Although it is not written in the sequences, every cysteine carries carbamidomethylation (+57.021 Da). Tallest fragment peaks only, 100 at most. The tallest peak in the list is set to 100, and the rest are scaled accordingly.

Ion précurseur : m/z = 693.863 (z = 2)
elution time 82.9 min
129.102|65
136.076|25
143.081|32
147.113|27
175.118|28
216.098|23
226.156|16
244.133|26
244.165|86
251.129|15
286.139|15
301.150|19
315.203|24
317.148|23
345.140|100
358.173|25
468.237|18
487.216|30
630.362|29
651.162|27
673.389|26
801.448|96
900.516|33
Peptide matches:
1. [Carbamyl]-VTGGEVGAASSLAPK (confidence 90%)
Intensity explained: 83%
Backbone bonds with an ion: 10 of 14
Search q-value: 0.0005
Precursor neutral mass: 1385.711 Da
Residues whose order the peaks leave open: G7-A8, A9-L12
Peak identities: y1-H2O at 129.102 | b1 at 143.081 | y1 at 147.113 | internal-TGG at 216.098 | y2-H2O at 226.156 | b2 at 244.133 | y2 at 244.165 | internal-GEV at 286.139 | b3 at 301.150 | y3 at 315.203 | internal-AASS at 317.148 | internal-TGGE at 345.140 | b4 at 358.173 | b5 at 487.216 | y7 at 673.389 | y9 at 801.448 | y10 at 900.516

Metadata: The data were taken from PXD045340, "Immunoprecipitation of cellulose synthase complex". Species sampled: Arabidopsis thaliana. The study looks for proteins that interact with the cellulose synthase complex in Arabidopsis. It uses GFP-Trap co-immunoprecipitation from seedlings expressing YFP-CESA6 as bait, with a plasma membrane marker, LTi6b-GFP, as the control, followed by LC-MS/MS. Recorded for this sample: material: seedlings; genotype: expressing LTi6b-GFP; treatment: control bait LTi6b-GFP; time: 10 days old; extract: GFP-Trap immunoprecipitation, on-bead trypsin digest. The protein sample was treated with trypsin for digestion. The mass spectrometer used was Q Exactive, with HCD as the fragmentation method.